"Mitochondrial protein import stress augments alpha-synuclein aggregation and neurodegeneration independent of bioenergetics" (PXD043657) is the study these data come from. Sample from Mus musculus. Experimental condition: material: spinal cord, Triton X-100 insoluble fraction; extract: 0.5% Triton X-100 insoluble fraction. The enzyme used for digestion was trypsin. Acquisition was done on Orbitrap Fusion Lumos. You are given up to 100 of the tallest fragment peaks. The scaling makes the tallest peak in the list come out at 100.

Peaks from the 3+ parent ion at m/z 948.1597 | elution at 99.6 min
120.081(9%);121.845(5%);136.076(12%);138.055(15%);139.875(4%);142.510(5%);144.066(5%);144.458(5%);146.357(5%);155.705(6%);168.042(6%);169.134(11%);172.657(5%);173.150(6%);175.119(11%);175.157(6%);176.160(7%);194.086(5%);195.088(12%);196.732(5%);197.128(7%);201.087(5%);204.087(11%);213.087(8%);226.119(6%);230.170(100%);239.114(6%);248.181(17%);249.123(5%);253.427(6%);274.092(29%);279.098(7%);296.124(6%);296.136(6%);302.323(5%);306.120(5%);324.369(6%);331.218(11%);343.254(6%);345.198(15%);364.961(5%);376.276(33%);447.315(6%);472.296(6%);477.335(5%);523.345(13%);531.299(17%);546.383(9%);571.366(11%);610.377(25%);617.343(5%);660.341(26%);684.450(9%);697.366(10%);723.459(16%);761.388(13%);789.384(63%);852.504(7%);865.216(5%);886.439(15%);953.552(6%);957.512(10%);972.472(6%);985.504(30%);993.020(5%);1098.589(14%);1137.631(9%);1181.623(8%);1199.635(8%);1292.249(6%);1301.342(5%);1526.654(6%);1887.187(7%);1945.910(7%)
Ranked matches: {"(+229.16)-TAEEEPVITHGFTM(+15.99)TTEISFK(+229.16)": "99%"}
Mods: a TMT 6/10/11-plex tag on the N-terminus, oxidation on M14 and a TMT 6/10/11-plex tag on K21; Formula: C121[13C]8H202N26[15N]2O41S; Explained intensity: 54%; Backbone bonds with an ion: 15 of 20; Stretches of unproven order: A2-E3, H10-G11, F12-T15
What each peak is: 230.170 tag ion, 789.384 b5, 376.276 y1, 985.504 b7, 660.341 b4, 610.377 y3, 531.299 b3, 723.459 y4, 886.439 b6, 1098.589 b8, 761.388 a5, 523.345 y2, 331.218 b1, 697.366 b11++, 957.512 a7, 1137.631 y8-CH4SO, 120.081 immonium F, 1199.635 b9, 1181.623 b9-H2O, 852.504 y5, 296.136 THG internal, 953.552 y6